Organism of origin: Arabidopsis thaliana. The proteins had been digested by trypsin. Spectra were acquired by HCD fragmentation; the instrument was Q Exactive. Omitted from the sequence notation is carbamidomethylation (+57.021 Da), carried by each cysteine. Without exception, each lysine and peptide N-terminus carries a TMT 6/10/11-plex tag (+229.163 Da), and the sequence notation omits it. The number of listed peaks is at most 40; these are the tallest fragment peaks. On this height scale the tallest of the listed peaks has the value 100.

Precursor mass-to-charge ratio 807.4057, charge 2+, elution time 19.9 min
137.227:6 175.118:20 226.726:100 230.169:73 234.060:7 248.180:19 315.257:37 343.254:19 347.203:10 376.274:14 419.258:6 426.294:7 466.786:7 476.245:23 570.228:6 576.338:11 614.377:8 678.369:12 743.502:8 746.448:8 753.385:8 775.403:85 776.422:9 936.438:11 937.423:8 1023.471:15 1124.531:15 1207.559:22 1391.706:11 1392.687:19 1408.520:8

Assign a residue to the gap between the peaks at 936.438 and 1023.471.
The match is serine (S): gap 87.033, residue mass 87.032.

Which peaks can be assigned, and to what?
  175.118 y1
  347.203 y3
  476.245 y4
  936.438 y8
  1023.471 y9
  343.254 b1
  678.369 b4
  1207.559 y11-CH4SO
  426.294 b2-CH4SO
  614.377 b4-CH4SO
  315.257 a1
  775.403 parent-CH4SO 2+
  230.169 tag ion

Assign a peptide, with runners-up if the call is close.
{"IM(+15.99)TSPFTDEATR": 0.99}

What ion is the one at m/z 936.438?
m/z 936.438 is y8: the last 8 residues (PFTDEATR), charge 1+.

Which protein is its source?
UDP-N-acetylglucosamine diphosphorylase 1 (GLCNAC1PUT1, Q940S3), residues 194 to 205; number of other genes with the same peptide: 1.

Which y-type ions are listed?
y1, y3, y4, y8 and y9.